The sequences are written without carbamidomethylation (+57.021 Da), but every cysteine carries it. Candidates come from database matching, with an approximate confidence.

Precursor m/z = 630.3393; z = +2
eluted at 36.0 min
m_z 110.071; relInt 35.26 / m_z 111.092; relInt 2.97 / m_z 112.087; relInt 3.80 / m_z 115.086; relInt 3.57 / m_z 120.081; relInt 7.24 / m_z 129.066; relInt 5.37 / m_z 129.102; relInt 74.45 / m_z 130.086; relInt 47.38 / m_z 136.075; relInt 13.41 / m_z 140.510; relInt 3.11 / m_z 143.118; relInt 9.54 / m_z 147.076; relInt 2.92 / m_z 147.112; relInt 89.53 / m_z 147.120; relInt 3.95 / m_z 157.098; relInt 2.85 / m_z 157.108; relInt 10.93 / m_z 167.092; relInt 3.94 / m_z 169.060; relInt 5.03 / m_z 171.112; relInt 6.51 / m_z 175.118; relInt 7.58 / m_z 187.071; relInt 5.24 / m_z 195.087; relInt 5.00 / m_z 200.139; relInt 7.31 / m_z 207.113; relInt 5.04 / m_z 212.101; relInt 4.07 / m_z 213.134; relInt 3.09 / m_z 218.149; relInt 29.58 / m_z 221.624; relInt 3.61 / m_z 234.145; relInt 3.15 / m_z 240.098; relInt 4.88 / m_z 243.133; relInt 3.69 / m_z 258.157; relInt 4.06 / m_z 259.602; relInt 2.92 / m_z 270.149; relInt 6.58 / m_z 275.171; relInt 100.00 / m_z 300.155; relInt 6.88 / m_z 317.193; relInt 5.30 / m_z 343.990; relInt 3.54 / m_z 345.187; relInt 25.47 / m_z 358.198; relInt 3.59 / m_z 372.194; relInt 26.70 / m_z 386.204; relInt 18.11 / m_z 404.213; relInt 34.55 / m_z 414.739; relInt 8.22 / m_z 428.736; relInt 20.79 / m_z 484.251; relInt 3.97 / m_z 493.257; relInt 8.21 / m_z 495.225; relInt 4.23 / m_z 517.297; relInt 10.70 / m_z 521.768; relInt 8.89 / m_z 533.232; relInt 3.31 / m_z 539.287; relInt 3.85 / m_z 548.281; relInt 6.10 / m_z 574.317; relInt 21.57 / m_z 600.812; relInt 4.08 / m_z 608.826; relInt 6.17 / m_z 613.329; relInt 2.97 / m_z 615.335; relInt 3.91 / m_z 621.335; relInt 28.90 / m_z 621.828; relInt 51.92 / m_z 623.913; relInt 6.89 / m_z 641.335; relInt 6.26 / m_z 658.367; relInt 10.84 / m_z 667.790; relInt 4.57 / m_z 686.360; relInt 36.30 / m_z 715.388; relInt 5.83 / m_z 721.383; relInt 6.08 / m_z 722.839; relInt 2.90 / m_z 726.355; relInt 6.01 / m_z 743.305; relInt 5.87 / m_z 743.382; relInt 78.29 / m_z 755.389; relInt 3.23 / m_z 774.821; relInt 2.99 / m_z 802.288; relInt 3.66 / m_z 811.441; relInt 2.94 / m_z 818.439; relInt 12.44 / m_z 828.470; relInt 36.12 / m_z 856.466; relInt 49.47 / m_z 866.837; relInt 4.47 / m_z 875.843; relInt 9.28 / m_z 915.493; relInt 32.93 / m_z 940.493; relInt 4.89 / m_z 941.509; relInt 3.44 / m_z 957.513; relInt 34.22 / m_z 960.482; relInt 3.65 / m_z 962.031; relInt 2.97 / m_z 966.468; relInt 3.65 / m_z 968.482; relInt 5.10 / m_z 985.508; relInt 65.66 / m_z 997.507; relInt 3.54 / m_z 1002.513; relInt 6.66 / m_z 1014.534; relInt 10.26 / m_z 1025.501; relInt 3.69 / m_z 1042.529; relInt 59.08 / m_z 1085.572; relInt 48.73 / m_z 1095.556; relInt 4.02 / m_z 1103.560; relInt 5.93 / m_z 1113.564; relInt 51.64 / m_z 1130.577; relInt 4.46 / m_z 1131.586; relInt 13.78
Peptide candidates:
1) RTSPPFGLEGAK (prob. 99%)
Modified residues: none; Calculated monoisotopic mass: 1258.6670 Da; Mass error: -2.3 ppm; Matched intensity: 82%; Measured neutral mass: 1258.664 Da; Order taken from the database: R1-T2
Matched peaks:
mz,ion
112.087,imm. R-NH3
120.081,imm. F
129.066,int GA
129.102,y1-H2O
130.086,y1-NH3
143.118,int GL-CO
147.112,y1
169.060,int EG-H2O
171.112,int GL
187.071,int EG
200.139,y2-H2O
218.149,y2
243.133,int LE
258.157,b2
275.171,y3
300.155,int GLE
317.193,a3
345.187,b3
372.194,b7²⁺
386.204,y4-H2O
404.213,y4
428.736,b8²⁺
484.251,b9-H2O²⁺
493.257,b9²⁺
517.297,y5
521.768,b10²⁺
539.287,b5
548.281,b11-H2O²⁺
574.317,y6
621.335,precursor-H2O²⁺
621.828,precursor-NH3²⁺
658.367,a6
686.360,b6
715.388,a7
721.383,y7
726.355,b7-NH3
743.382,b7
818.439,y8
828.470,a8
856.466,b8
915.493,y9
957.513,a9
968.482,b9-NH3
985.508,b9
1014.534,a10
1025.501,b10-NH3
1042.529,b10
1085.572,a11
1095.556,b11-H2O
1113.564,b11

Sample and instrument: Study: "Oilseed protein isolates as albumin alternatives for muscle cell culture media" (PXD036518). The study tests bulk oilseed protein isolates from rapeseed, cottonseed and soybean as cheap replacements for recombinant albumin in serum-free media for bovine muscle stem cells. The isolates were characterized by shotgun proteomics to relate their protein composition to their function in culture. Sample conditions: organism: Brassica napus; material: rapeseed protein isolate; extract: alkaline extraction, acid precipitation, soluble at pH 7.2, ultrafiltration 3 kDa. The protease used was trypsin. Instrument used: Orbitrap Exploris 480. Fragmentation used: HCD.